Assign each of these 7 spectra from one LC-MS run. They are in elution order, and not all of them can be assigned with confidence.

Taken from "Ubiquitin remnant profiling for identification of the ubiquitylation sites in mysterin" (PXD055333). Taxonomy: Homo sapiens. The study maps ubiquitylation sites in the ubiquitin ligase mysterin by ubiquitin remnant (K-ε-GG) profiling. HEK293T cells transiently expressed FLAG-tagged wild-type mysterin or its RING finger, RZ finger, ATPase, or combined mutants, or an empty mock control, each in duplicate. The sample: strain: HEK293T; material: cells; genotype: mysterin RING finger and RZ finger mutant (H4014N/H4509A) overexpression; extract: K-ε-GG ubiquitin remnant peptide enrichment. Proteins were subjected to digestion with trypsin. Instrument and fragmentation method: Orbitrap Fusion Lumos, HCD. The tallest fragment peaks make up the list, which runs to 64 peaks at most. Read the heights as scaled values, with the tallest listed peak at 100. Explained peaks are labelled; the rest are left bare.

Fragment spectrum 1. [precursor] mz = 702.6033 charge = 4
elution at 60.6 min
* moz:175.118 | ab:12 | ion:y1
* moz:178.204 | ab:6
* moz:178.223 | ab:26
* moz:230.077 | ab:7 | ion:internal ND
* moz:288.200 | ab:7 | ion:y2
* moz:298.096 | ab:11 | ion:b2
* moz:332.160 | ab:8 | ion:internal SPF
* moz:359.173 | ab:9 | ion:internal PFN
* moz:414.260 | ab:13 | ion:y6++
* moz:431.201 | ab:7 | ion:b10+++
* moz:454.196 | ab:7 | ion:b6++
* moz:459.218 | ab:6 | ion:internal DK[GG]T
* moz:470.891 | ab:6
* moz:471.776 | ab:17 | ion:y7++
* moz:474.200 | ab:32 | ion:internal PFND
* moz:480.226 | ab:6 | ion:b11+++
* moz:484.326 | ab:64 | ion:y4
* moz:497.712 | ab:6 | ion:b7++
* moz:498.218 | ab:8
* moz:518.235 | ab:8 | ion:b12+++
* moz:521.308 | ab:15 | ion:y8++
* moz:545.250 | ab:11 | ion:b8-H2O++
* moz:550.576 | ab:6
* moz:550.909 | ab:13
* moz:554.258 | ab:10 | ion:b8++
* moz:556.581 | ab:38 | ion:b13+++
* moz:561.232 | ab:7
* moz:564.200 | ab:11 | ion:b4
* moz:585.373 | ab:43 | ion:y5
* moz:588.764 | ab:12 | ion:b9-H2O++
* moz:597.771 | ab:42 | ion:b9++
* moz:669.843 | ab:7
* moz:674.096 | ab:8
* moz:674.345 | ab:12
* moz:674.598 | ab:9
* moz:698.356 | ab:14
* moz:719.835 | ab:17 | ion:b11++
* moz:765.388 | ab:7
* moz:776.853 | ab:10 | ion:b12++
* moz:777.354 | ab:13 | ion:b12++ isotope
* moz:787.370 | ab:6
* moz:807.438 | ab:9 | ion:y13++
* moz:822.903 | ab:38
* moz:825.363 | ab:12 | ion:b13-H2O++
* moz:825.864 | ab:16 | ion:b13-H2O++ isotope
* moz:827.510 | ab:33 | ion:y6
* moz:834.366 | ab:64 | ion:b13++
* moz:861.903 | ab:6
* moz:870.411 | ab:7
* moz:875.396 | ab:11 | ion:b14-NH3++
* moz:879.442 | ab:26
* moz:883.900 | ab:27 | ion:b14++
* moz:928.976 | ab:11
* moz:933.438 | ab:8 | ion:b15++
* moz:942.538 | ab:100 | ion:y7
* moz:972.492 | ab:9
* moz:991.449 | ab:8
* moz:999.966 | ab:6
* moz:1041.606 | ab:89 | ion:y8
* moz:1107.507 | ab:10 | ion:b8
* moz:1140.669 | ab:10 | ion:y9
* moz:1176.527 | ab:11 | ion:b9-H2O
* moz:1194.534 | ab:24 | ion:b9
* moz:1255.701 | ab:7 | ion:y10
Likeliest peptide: HC[Carbamidomethyl]EHTK[GG]SLSPFNDVVDK[GG]TPVIR
Match confidence: very likely
Precursor error: +0.7 ppm | Bonds covered: 17 of 21 | Protein match: E3 ubiquitin-protein ligase RNF213 (RNF213, Q63HN8) | Location: 4110-4131 | Species: Homo sapiens | Precursor neutral mass: 2806.384 Da | Residues the ladder does not order: H1-C2, E3-H4, T5-K6, P19-V20

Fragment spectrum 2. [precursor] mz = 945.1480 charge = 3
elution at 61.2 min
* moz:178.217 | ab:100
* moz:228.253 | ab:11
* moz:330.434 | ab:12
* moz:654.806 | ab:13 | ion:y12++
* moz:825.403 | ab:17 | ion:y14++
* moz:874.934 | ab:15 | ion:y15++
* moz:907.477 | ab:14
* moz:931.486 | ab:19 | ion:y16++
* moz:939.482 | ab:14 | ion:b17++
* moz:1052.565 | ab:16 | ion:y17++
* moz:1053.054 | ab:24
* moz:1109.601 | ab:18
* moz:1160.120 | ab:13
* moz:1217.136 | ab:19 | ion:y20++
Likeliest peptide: GGTNADTIK[GG]LVK[GG]VHGGTTADMIYSR
Match confidence: toss-up
Precursor neutral mass: 2832.422 Da

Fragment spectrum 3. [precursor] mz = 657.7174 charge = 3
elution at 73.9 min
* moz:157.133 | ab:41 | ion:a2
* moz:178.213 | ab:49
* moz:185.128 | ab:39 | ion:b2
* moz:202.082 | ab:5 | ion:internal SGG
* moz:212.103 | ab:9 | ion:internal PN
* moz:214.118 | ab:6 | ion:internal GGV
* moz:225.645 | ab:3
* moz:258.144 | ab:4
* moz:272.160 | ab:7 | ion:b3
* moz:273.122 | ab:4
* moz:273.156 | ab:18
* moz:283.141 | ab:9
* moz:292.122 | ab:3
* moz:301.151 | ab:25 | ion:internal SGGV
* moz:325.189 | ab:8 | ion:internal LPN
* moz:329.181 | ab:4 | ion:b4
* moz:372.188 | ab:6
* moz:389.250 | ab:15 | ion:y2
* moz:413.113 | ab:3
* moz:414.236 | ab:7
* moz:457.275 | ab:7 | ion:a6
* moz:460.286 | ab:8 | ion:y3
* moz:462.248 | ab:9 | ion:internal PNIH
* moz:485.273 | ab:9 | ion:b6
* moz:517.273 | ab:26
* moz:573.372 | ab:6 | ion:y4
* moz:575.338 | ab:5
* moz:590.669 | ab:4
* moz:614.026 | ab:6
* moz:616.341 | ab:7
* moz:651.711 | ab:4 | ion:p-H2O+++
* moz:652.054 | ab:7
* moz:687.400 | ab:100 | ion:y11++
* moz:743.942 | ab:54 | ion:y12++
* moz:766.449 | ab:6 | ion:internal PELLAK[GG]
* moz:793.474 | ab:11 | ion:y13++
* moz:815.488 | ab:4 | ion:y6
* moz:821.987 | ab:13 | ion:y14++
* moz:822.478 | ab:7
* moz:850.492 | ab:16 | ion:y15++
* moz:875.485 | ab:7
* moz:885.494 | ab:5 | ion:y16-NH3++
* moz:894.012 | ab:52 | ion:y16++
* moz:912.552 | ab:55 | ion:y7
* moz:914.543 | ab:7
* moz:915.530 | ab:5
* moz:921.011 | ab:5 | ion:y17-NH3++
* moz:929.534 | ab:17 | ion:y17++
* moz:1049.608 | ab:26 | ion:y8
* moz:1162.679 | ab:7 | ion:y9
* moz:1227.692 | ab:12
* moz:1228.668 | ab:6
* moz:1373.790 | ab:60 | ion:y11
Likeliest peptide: IASGGVLPNIHPELLAK[GG]K
Match confidence: very likely
Precursor error: -0.5 ppm | Bonds covered: 14 of 17 | Protein match: Core histone macro-H2A.1 (MACROH2A1, O75367) | Location: 100-117 | Species: Homo sapiens | Precursor neutral mass: 1970.130 Da | Residues the ladder does not order: P8-N9, E13-L14, K17-K18

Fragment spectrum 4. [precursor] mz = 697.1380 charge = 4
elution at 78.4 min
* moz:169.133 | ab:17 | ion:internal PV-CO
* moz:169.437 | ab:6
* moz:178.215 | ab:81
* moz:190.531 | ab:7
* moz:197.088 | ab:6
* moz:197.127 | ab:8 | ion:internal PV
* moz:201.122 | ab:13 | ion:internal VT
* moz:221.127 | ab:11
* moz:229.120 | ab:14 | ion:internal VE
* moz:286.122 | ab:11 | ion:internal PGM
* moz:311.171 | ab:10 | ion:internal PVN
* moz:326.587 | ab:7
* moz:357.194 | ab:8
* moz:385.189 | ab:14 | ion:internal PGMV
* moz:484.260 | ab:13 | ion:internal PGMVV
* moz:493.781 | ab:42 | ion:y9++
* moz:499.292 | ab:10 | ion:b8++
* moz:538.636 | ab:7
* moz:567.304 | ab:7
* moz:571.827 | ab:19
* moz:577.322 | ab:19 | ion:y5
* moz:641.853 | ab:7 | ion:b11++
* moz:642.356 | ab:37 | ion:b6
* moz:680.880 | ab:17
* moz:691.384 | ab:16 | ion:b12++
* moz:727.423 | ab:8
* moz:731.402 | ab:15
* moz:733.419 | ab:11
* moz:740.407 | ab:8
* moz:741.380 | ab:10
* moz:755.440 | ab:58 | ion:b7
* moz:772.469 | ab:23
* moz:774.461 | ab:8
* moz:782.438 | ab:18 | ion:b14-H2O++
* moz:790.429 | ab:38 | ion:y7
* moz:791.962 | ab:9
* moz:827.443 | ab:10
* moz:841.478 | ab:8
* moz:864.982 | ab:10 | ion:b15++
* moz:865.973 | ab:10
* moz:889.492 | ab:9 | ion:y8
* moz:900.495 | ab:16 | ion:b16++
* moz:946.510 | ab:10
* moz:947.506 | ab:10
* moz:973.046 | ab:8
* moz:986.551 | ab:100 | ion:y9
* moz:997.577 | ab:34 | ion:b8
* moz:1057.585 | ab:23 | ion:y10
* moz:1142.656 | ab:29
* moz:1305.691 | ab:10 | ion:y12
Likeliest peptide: RVETGVLK[GG]PGMVVTFAPVNVTTEVK
Match confidence: very likely
Precursor error: +0.8 ppm | Bonds covered: 11 of 24 | Precursor neutral mass: 2784.523 Da | Residues the ladder does not order: R1-V6, P9-M11, T14-F15, N19-V20, T21-K25

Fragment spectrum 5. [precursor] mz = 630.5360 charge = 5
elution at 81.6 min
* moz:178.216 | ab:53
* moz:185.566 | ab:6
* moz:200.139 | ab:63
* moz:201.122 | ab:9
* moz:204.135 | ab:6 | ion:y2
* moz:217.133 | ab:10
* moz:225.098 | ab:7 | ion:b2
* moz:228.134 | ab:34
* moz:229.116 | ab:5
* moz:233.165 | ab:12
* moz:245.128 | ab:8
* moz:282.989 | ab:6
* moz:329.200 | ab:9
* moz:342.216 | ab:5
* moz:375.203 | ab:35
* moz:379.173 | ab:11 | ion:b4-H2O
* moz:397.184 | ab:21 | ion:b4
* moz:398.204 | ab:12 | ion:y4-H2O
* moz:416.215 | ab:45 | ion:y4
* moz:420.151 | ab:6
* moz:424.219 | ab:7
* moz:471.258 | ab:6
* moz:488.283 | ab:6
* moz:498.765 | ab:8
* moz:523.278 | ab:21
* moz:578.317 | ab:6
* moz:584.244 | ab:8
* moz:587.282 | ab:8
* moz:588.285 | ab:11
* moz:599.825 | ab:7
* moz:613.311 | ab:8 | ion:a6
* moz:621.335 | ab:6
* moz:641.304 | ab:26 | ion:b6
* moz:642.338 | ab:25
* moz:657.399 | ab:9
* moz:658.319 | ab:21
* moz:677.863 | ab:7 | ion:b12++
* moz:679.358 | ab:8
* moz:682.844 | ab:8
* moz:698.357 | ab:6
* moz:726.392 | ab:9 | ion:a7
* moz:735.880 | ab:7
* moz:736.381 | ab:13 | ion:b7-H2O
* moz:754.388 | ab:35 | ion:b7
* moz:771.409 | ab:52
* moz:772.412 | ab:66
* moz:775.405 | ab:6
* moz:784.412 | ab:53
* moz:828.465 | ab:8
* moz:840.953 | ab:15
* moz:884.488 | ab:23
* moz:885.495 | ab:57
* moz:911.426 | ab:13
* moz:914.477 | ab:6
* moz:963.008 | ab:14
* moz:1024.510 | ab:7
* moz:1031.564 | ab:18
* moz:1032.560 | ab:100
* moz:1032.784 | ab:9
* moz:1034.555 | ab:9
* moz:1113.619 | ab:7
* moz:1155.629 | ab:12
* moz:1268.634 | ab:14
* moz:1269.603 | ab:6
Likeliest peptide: HSATPFLKVEPFLPGHYEVLDLK[GG]PN[Deamidated]GK
Match confidence: likely
Precursor neutral mass: 3147.644 Da

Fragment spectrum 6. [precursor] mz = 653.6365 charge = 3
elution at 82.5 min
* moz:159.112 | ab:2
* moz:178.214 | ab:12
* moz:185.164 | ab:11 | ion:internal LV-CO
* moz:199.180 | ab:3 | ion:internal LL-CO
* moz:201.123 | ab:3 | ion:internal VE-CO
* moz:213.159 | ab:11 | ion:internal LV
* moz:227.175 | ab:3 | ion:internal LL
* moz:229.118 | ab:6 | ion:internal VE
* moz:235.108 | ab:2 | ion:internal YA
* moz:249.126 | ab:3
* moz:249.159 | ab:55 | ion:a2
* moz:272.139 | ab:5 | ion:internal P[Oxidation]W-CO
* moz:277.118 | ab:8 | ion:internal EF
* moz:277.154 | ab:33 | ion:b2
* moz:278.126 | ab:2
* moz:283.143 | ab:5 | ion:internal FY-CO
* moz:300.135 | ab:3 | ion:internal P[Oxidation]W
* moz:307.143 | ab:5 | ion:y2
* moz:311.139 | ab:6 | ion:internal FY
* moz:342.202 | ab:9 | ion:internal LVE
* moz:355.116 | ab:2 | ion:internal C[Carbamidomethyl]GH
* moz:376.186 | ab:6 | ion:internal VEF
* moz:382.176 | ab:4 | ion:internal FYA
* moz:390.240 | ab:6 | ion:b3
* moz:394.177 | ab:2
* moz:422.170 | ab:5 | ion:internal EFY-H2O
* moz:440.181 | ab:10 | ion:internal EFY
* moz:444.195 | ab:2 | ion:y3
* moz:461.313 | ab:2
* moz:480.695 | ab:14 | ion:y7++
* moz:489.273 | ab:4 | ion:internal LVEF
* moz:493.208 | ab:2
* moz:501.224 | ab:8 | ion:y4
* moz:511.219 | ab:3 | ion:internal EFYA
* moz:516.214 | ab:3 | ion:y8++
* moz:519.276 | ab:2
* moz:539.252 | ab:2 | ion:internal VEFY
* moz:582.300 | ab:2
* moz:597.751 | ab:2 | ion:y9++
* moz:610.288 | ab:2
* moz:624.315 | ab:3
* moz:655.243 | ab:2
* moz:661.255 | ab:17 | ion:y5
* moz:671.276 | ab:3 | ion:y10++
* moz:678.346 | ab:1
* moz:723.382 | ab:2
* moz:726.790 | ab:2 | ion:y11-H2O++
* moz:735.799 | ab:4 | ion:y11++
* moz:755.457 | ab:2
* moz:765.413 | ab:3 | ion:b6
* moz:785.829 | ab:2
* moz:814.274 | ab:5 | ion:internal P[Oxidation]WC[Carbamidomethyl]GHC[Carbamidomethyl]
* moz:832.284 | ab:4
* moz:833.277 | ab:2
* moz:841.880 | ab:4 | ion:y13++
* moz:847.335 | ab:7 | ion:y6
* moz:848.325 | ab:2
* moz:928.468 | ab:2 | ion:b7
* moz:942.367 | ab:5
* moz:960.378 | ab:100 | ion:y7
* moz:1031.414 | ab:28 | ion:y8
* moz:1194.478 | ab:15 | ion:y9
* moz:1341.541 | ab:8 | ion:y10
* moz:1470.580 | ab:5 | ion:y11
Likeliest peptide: YLLVEFYAP[Oxidation]WC[Carbamidomethyl]GHC[Carbamidomethyl]K
Match confidence: very likely
Precursor error: +1.1 ppm | Bonds covered: 12 of 14 | Protein match: Protein disulfide-isomerase (P4HB, P07237) | Location: 43-57 | Species: Homo sapiens | Precursor neutral mass: 1957.888 Da | Residues the ladder does not order: Y1-L2, C14-K15

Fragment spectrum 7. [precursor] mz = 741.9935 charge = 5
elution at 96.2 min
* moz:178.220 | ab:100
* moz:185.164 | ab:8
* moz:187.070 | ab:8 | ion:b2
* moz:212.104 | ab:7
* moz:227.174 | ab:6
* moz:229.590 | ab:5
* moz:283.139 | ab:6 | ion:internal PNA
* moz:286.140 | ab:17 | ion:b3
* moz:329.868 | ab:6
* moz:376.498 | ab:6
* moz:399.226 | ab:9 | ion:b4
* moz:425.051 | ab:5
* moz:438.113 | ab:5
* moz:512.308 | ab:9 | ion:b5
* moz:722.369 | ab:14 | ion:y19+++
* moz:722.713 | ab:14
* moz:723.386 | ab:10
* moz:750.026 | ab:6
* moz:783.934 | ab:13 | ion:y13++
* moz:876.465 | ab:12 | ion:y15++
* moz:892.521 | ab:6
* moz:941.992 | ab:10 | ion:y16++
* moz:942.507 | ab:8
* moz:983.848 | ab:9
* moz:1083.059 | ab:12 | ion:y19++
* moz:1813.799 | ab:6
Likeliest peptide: DAVLLVFANK[GG]QDLPNAMNAAEITDK[GG]LGLHSLR
Match confidence: long shot
Precursor neutral mass: 3704.931 Da